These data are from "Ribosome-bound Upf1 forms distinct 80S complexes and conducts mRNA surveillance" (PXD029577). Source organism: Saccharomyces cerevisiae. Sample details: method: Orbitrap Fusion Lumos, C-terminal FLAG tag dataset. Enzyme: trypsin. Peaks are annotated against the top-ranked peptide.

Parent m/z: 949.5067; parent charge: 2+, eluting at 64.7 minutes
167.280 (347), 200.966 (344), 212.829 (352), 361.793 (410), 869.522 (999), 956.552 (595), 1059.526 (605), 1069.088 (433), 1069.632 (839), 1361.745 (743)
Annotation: 869.52: y8, 956.55: y9 +S, 1069.63: y10 +L, 1361.75: y12 +YE
Leading candidate: LFEFYELSPLGNLLSR - high
Chemical formula: C90H136N20O25
Calculated monoisotopic mass: 1896.9985 Da
Precursor mass error: +0.2 ppm
Matched intensity: 56%
Cleavages seen: 4 of 15
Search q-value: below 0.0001
Neutral mass: 1896.999 Da